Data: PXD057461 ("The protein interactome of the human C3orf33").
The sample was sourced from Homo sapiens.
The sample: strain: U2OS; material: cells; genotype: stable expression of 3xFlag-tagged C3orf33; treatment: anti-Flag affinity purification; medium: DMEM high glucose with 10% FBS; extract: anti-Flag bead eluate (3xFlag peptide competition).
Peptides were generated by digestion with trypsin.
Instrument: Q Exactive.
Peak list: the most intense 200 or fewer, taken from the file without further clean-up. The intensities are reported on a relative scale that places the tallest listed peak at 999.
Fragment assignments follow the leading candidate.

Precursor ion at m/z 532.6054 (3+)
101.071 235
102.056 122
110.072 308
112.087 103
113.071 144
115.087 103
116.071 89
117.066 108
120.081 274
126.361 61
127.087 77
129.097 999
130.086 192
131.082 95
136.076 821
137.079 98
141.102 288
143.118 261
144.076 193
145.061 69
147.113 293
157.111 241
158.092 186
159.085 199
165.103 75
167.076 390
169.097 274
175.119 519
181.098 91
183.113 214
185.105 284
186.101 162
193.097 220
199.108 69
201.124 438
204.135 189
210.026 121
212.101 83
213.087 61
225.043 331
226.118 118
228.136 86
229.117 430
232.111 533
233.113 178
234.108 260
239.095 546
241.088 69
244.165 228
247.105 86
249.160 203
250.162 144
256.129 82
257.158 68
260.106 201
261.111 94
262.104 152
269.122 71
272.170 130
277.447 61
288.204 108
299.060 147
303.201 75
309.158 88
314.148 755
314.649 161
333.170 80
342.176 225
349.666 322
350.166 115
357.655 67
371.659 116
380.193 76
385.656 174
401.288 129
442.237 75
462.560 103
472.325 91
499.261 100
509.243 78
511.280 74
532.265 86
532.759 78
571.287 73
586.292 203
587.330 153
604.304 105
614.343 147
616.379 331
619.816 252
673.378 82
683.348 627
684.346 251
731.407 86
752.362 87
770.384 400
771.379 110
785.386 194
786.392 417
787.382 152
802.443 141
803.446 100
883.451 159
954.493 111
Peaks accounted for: y_1+ +K at 147.113 | y_3+ +H[+57.0215]T at 442.237 | y_4+ +G at 499.261 | y_5+ +S at 586.292 | y_6+ +P at 683.348 | y_6++ at 342.176 | y_7+ +S at 770.384 | y_8+ +L at 883.451 | y_9+ +A at 954.493 | b_2+ +LD at 229.117 | y_1-NH3+ at 130.086 | y_2-NH3++ at 116.071 | y_6-H2O++ at 333.170 | y_7-H2O+ at 752.362 | a_2+ at 201.124 | int. PAG at 226.118 | int. SPA at 256.129 | Imm-H at 110.072 | y_6+ 13C at 684.346
Likeliest peptide: LDSPAGTALSPSGH[+57.0215]TK
Reliability: fair
Measured neutral mass: 1594.794 Da